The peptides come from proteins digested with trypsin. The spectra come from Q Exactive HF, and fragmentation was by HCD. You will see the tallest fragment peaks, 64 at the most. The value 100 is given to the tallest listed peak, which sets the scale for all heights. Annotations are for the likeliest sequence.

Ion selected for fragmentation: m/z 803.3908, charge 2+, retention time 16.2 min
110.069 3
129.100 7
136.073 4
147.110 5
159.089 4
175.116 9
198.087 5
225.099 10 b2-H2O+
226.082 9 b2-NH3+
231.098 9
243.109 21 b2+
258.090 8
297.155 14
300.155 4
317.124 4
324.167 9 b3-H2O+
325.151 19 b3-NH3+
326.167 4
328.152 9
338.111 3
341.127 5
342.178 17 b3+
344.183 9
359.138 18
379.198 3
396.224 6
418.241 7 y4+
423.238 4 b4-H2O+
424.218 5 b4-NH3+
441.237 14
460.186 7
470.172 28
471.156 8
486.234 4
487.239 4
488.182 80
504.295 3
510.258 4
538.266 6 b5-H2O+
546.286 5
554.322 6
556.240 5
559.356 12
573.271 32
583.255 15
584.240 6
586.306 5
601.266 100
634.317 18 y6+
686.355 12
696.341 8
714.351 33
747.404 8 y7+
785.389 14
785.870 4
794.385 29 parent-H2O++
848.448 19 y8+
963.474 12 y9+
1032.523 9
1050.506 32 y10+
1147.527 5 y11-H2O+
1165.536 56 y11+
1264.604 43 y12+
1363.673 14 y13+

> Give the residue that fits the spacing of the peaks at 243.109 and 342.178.
The spacing comes out at 99.069. That corresponds to valine (V), residue mass 99.068.

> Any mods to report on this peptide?
No, none.

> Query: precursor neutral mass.
1604.767 Da, where the mass equals 2 times (m/z − 1.00728).

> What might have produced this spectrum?
QNVVDSDTISETAAR (very high)

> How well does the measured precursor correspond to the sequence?
Against the calculated m/z of 803.3894, the error is +1.8 ppm.

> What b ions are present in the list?
b2 and b3.

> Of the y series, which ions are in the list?
y4, y6, y7, y8, y9, y10, y11, y12 and y13.